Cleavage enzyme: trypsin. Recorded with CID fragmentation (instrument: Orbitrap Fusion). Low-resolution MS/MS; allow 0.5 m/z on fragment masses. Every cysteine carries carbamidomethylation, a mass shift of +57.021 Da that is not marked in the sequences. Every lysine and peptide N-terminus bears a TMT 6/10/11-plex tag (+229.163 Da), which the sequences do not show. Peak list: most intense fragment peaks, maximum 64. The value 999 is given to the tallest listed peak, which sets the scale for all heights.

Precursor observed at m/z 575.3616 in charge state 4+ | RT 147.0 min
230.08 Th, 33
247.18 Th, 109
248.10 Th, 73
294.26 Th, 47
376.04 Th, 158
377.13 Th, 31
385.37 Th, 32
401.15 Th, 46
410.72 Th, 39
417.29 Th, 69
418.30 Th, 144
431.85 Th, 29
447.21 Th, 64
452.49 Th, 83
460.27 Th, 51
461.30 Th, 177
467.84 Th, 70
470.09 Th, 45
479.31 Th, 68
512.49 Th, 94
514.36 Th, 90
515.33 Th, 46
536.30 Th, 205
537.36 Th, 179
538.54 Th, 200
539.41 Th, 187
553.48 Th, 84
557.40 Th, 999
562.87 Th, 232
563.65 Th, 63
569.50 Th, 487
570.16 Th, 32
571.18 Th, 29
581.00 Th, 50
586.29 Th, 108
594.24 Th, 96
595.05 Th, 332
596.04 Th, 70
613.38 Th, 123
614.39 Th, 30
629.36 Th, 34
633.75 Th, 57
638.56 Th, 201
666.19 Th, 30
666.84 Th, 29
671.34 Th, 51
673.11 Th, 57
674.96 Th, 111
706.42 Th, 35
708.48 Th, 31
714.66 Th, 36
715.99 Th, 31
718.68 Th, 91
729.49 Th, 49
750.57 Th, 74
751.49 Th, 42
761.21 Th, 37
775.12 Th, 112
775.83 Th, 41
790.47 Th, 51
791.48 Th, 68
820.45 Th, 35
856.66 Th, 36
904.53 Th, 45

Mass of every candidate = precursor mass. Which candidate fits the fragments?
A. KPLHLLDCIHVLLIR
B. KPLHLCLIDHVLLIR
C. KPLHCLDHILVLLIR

It is A, KPLHLLDCIHVLLIR.

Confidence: 99%
Annotated peaks: 376.04 [y6²⁺], 401.15 [y3], 418.30 [y10³⁺], 512.49 [y8²⁺], 514.36 [y4], 562.87 [b10³⁺], 569.50 [y9²⁺], 613.38 [y5], 614.39 [y5 13C], 638.56 [b7²⁺], 718.68 [b8²⁺], 750.57 [y6], 775.12 [b9²⁺], 856.66 [y14²⁺]